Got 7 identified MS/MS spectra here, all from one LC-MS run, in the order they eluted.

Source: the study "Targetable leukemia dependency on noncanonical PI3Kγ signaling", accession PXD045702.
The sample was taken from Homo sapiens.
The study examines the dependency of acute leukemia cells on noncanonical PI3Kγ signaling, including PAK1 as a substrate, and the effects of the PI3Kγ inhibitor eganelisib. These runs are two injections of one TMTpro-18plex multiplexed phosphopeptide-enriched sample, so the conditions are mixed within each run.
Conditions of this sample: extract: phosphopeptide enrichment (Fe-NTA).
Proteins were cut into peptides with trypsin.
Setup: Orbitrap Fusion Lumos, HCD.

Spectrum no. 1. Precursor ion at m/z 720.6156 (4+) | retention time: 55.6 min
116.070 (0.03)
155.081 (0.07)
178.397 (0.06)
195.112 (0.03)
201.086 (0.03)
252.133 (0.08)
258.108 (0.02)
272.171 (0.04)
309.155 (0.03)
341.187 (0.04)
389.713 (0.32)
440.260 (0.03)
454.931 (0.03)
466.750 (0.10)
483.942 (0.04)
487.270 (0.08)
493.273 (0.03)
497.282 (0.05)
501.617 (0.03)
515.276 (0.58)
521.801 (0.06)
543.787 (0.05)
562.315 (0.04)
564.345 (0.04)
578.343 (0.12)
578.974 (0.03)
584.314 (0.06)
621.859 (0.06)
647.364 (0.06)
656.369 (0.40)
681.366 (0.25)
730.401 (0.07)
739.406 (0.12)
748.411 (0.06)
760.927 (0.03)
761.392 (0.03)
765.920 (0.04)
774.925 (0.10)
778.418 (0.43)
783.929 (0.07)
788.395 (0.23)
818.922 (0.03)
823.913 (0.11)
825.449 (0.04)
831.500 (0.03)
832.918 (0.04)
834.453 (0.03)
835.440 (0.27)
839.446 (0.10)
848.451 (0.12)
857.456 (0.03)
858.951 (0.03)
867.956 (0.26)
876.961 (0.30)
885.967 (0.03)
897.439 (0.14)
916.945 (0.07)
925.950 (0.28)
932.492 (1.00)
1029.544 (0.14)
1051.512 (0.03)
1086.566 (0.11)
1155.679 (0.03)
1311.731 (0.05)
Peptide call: [+304.2071]-AADRLPNLSS[+79.9663]PSAEGPPGPPSGPAPR, 95%
Formula: C115[13C]7H197N34[15N]2O42P; Calculated mass: 2878.4299 Da
Assigned peaks:
- GP internal, 155.081
- PP internal, 195.112
- AE internal, 201.086
- GPP internal, 252.133
- AEG internal, 258.108
- y2+, 272.171
- GPPG internal, 309.155
- y7++, 341.187
- y8++, 389.713
- y4+, 440.260
- y10++, 466.750
- y5+, 497.282
- y11++, 515.276
- b7++, 521.801
- y12++, 543.787
- b3+, 562.315
- b8++, 578.343
- y6+, 584.314
- b9++, 621.859
- b10-H3PO4++, 656.369
- y7+, 681.366
- b12-H3PO4++, 748.411
- y8-NH3+, 761.392
- y8+, 778.418
- b13-H3PO4++, 783.929
- b12-H2O++, 788.395
- b13-H2O++, 823.913
- b5+, 831.500
- b13++, 832.918
- y9+, 835.440
- b14-H3PO4++, 848.451
- b15-H3PO4++, 876.961
- b14++, 897.439
- b15-H2O++, 916.945
- b15++, 925.950
- y10+, 932.492
- y11+, 1029.544
- b18++, 1051.512
- y12+, 1086.566
- b8+, 1155.679
- b10-H3PO4+, 1311.731

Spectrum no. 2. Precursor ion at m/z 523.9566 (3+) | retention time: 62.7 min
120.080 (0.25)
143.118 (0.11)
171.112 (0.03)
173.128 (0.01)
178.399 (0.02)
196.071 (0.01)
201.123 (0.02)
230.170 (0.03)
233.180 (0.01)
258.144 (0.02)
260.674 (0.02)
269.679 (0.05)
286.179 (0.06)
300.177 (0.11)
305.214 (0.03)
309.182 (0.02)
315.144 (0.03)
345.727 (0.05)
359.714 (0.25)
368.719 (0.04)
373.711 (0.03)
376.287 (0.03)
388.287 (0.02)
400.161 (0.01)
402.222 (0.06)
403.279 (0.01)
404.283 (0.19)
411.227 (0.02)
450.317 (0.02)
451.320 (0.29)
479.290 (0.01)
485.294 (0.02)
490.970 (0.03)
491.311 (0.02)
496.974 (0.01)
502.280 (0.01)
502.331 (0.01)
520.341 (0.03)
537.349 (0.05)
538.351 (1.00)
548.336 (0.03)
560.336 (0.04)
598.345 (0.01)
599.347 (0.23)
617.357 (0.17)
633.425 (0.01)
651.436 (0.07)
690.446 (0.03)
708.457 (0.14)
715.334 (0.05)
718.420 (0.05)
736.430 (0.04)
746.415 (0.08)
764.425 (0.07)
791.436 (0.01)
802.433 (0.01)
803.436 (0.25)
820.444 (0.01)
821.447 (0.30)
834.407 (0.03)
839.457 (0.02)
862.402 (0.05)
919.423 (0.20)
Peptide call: [+304.2071]-VSS[+79.9663]GFGLSK[+304.2071], 90%; else [+304.2071]-VS[+79.9663]SGFGLSK[+304.2071], 5%
The fragments leave the site open.
Formula: C55[13C]14H115N12[15N]4O22P; Calculated mass: 1568.8461 Da
Assigned peaks (first sequence):
- F immonium, 120.080
- GL-CO internal, 143.118
- GL internal, 171.112
- LS-CO internal, 173.128
- LS internal, 201.123
- GLS internal, 258.144
- y2-H2O++, 260.674
- y2++, 269.679
- tag ion, 305.214
- y4-H2O++, 345.727
- a1+, 376.287
- b1+, 404.283
- y1+, 451.320
- b2+, 491.311
- y2-H2O+, 520.341
- y2+, 538.351
- b3-H3PO4+, 560.336
- b4-H3PO4+, 617.357
- y3-H2O+, 633.425
- y3+, 651.436
- y4-H2O+, 690.446
- y4+, 708.457
- b4+, 715.334
- b5-H3PO4+, 764.425
- b6-H3PO4+, 821.447
- a5+, 834.407
- b5+, 862.402
- b6+, 919.423

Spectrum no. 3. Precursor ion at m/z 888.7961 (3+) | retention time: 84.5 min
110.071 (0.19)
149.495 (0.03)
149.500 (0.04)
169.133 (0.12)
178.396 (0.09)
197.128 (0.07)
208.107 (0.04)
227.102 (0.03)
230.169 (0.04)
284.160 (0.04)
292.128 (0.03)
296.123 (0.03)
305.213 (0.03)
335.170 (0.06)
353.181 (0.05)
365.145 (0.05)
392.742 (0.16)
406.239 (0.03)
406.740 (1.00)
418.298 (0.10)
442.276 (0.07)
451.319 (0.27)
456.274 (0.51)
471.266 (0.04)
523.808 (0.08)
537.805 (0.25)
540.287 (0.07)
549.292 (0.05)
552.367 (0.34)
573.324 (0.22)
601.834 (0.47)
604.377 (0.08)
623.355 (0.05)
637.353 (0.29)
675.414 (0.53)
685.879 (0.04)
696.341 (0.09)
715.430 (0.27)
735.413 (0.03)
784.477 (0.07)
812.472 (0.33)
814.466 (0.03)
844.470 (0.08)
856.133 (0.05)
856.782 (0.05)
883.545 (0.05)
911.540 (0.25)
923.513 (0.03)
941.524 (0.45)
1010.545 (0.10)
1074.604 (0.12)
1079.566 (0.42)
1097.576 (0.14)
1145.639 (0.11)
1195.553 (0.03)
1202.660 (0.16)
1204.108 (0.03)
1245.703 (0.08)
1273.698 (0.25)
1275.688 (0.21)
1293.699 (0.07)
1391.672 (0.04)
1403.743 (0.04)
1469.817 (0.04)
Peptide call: [+304.2071]-LWAHVYAGAPVSS[+79.9663]PEYTK[+304.2071], 98%
Formula: C109[13C]14H185N24[15N]4O35P; Calculated mass: 2663.3646 Da
Assigned peaks:
- H immonium, 110.071
- PV-CO internal, 169.133
- PV internal, 197.128
- PE internal, 227.102
- PVS internal, 284.160
- YAG internal, 292.128
- tag ion, 305.213
- b4++, 406.740
- b1+, 418.298
- y1+, 451.319
- b5++, 456.274
- y5++, 471.266
- b6++, 537.805
- y7-H3PO4++, 549.292
- y2+, 552.367
- b7++, 573.324
- b8++, 601.834
- b2+, 604.377
- b9++, 637.353
- b3+, 675.414
- b10++, 685.879
- y9++, 696.341
- y3+, 715.430
- b11++, 735.413
- a4+, 784.477
- b4+, 812.472
- y4+, 844.470
- precursor-H3PO4+++, 856.133
- a5+, 883.545
- b5+, 911.540
- y5-H2O+, 923.513
- y5+, 941.524
- y6-H3PO4+, 1010.545
- b6+, 1074.604
- y7-H3PO4+, 1097.576
- b7+, 1145.639
- y7+, 1195.553
- b8+, 1202.660
- a9+, 1245.703
- b9+, 1273.698
- y9-H3PO4+, 1293.699
- y9+, 1391.672
- b11+, 1469.817

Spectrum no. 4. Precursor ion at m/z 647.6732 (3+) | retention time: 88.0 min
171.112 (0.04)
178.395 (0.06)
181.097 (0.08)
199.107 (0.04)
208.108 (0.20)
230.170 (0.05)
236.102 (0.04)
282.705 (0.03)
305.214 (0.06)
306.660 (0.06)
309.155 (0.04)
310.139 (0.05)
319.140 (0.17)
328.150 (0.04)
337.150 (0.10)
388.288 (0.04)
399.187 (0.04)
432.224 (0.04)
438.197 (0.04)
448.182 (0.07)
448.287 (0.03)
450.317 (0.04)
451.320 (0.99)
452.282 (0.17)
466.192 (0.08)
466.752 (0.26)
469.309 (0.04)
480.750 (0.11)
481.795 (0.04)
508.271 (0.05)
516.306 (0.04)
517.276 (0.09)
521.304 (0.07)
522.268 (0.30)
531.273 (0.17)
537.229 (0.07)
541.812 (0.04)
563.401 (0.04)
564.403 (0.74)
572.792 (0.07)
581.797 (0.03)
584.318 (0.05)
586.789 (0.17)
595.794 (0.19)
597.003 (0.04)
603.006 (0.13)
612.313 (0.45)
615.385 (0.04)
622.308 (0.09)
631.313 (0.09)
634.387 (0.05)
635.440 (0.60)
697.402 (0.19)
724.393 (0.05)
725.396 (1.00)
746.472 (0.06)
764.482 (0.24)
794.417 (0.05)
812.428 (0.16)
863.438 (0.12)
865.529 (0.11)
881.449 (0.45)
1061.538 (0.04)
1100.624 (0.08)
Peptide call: [+304.2071]-FC[+57.0215]LSS[+79.9663]PTEALK[+304.2071], 99%
Formula: C71[13C]14H140N15[15N]4O27PS; Calculated mass: 1939.9975 Da
Assigned peaks:
- PT-CO internal, 171.112
- PT-H2O internal, 181.097
- PT internal, 199.107
- y2++, 282.705
- tag ion, 305.214
- PTE-H2O internal, 310.139
- PTE internal, 328.150
- PTEA internal, 399.187
- y1+, 451.320
- b1+, 452.282
- y6++, 481.795
- y7-H3PO4++, 516.306
- y2+, 564.403
- a2+, 584.318
- b2+, 612.313
- y3+, 635.440
- a3+, 697.402
- b3+, 725.396
- y4-H2O+, 746.472
- y4+, 764.482
- b4-H2O+, 794.417
- b4+, 812.428
- y5+, 865.529
- b5-H3PO4+, 881.449

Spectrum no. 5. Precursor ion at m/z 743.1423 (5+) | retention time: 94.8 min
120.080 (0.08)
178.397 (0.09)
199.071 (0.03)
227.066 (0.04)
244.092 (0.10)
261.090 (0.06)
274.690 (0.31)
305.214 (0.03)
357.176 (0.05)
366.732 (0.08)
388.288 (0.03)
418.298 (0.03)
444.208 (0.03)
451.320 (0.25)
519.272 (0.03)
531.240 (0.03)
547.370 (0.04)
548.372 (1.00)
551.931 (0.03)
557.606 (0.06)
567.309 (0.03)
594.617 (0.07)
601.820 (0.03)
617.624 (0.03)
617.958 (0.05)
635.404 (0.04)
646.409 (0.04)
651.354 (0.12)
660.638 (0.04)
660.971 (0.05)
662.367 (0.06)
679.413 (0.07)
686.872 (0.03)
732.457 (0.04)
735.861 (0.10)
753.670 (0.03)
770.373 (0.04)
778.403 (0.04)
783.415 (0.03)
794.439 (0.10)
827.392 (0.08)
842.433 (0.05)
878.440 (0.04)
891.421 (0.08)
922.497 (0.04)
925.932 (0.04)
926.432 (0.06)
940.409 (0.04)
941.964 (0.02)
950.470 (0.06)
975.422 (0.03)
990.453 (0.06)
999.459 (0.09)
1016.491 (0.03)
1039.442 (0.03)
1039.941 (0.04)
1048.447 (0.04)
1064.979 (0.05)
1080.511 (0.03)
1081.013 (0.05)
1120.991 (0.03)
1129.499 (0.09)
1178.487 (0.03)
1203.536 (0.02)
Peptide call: [+304.2071]-LEDSEVRS[+79.9663]VAS[+79.9663]NQSEMEFSSLQDMPK[+304.2071], 98%
Formula: C137[13C]14H247N35[15N]4O60P2S2; Calculated mass: 3710.6743 Da
Assigned peaks:
- F immonium, 120.080
- QD internal, 244.092
- EM internal, 261.090
- y2++, 274.690
- tag ion, 305.214
- LQD internal, 357.176
- b1+, 418.298
- SLQD internal, 444.208
- y1+, 451.320
- y2+, 548.372
- b7++, 567.309
- b8-H3PO4++, 601.820
- b9-H3PO4++, 651.354
- b3+, 662.367
- y3+, 679.413
- b10-H3PO4++, 686.872
- b10++, 735.861
- b11-H3PO4++, 770.373
- y4+, 794.439
- b12-H3PO4++, 827.392
- b5+, 878.440
- b13-H3PO4++, 891.421
- y5+, 922.497
- b13++, 940.409
- b14-NH3++, 975.422
- b15-H3PO4++, 999.459
- b15-H2O++, 1039.442
- b15-NH3++, 1039.941
- b15++, 1048.447
- b16-H3PO4++, 1064.979
- b17-H3PO4++, 1129.499
- b17++, 1178.487

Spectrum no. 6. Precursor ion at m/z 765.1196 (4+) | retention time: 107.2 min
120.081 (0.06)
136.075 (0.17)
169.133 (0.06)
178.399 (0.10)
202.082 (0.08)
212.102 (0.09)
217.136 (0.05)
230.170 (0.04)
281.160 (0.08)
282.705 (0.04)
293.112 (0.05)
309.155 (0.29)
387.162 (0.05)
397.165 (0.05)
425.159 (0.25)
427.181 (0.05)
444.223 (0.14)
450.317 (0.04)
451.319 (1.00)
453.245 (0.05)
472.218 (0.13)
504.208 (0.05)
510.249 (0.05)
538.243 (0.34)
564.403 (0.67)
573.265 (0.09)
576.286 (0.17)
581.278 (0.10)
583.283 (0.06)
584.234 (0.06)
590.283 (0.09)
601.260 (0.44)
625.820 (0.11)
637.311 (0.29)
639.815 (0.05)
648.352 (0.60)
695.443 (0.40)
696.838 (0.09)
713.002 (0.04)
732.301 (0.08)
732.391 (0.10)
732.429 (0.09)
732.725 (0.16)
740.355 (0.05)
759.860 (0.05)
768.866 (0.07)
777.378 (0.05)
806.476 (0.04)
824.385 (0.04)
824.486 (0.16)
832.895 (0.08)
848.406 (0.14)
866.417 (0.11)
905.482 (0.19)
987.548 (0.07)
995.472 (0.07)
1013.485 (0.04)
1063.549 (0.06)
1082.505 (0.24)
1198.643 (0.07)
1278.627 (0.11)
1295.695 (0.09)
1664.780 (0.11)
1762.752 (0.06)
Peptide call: [+42.0106]-MNHIVQTFS[+79.9663]PVNSGQPPNYEMLK[+304.2071], 99%
Formula: C126[13C]7H207N32[15N]2O42PS2; Calculated mass: 3056.4462 Da
Assigned peaks:
- F immonium, 120.081
- Y immonium, 136.075
- NS internal, 202.082
- PN internal, 212.102
- y2++, 282.705
- YE internal, 293.112
- PPN internal, 309.155
- NSGQ internal, 387.162
- a3+, 397.165
- b3+, 425.159
- y1+, 451.319
- PPNY internal, 472.218
- PNYE internal, 504.208
- a4+, 510.249
- b4+, 538.243
- y2+, 564.403
- PVNSGQ internal, 583.283
- b10-H3PO4++, 590.283
- PPNYE internal, 601.260
- b5+, 637.311
- b11-H3PO4++, 639.815
- y8++, 648.352
- y3+, 695.443
- b12-H3PO4++, 696.838
- PPNYEM internal, 732.301
- b13-H3PO4++, 740.355
- b14-H3PO4++, 768.866
- y4-H2O+, 806.476
- y4+, 824.486
- b15-H3PO4++, 832.895
- b7-H2O+, 848.406
- b7+, 866.417
- y5+, 987.548
- b8-H2O+, 995.472
- b8+, 1013.485
- b9-H3PO4+, 1082.505
- y7+, 1198.643
- b11-H3PO4+, 1278.627
- y8+, 1295.695
- b15-H3PO4+, 1664.780
- b15+, 1762.752

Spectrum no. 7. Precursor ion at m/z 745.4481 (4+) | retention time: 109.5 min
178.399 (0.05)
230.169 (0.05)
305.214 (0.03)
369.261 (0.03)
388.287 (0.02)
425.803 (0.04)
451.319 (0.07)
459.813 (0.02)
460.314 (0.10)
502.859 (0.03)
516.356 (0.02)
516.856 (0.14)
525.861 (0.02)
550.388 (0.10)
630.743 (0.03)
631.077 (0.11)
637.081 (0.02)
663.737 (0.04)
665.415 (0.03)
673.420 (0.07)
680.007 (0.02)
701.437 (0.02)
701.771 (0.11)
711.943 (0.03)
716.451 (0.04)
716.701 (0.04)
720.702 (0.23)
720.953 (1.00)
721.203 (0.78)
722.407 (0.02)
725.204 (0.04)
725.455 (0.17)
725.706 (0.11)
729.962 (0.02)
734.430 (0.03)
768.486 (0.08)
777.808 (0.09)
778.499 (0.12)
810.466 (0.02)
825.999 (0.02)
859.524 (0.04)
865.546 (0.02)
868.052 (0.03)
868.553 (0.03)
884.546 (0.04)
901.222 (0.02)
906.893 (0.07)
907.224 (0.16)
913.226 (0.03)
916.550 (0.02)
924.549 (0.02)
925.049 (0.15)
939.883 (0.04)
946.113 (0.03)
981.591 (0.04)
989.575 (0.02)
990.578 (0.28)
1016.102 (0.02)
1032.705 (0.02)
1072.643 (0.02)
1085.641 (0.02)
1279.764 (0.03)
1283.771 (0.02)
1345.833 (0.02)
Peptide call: [+304.2071]-K[+304.2071]LS[+79.9663]LPTDLK[+304.2071]PDLDVK[+304.2071], 99%
Formula: C108[13C]28H233N22[15N]8O39P; Calculated mass: 2977.7611 Da
Assigned peaks:
- tag ion, 305.214
- b1++, 369.261
- b2++, 425.803
- y1+, 451.319
- b3-H3PO4++, 460.314
- b4-H3PO4++, 516.856
- y2+, 550.388
- b9+++, 663.737
- y3+, 665.415
- b7-H3PO4++, 673.420
- y7++, 711.943
- precursor-H3PO4++++, 720.953
- precursor-H3PO4++++ 13C, 721.203
- b7++, 722.407
- b8-H3PO4++, 729.962
- b11+++, 734.430
- y8++, 768.486
- y4+, 778.499
- b13+++, 810.466
- y9++, 825.999
- PTDLK[+304.2071] internal, 859.524
- y11++, 925.049
- b9-H3PO4++, 946.113
- y12++, 981.591
- y6+, 990.578
- y13-H3PO4++, 1016.102
- b4-H3PO4+, 1032.705
- y14-H3PO4++, 1072.643
- b7-H3PO4+, 1345.833